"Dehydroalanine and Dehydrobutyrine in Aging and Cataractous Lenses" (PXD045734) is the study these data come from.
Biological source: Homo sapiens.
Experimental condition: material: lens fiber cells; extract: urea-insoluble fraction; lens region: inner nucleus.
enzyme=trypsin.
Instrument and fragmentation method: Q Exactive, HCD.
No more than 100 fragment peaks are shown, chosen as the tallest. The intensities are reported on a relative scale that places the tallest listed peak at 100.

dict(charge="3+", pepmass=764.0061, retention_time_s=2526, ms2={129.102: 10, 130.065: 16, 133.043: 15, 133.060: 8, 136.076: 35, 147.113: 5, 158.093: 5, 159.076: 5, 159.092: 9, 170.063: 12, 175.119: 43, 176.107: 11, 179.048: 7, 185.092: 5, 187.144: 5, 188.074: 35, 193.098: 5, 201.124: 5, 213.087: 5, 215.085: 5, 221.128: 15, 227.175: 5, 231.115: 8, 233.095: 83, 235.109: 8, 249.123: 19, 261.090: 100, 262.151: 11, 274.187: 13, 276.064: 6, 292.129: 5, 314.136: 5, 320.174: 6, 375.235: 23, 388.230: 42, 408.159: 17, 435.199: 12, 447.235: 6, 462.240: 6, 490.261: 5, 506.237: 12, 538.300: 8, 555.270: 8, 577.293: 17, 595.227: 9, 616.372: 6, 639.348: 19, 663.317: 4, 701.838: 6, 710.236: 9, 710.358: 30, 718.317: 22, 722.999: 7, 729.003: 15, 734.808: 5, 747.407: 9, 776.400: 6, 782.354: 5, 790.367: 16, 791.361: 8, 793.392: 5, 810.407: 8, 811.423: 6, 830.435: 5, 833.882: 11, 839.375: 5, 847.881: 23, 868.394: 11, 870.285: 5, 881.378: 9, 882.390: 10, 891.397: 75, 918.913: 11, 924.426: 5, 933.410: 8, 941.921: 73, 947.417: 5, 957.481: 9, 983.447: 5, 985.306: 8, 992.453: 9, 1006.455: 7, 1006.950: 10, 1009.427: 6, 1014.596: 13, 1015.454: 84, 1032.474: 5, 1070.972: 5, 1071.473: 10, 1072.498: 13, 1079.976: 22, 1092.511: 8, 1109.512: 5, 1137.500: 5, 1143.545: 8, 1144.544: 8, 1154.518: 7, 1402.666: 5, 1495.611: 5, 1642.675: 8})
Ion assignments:
b2 261.090
y17(2+) 1015.454
a2 233.095
y15(2+) 891.397
y16(2+) 941.921
y1 175.119
y3 388.230
y12(2+) 710.358
y14(2+) 847.881
y18(2+) 1079.976
internal FT 249.123
b3 408.159
y13(2+) 790.367
imm C(cam) 133.043
internal FT-28 221.128
y2 274.187
internal RSFD 506.237
y17-17(2+) 1006.950
y18-17(2+) 1071.473
y15-18(2+) 882.390
y16-17(2+) 933.410
y9(2+) 555.270
internal FT-18 231.115
y9-17 1092.511
internal SF 235.109
y17-18(2+) 1006.455
y7(2+) 447.235
y12-17(2+) 701.838
internal S[Formyl]C[Carbamidomethyl] 276.064
y12-17 1402.666
y18-18(2+) 1070.972
y1-17 158.093
y14-17(2+) 839.375
Candidates, best first:
1. MEFTSS[Formyl]C[Carbamidomethyl]PNVSERSFDNVR, probability 70%
2. MEFTS[Formyl]SC[Carbamidomethyl]PNVSERSFDNVR, probability 20%
The site of the modification is ambiguous.
Protein match: Beta-crystallin A3 (CRYBA1, P05813); Protein's organism: Homo sapiens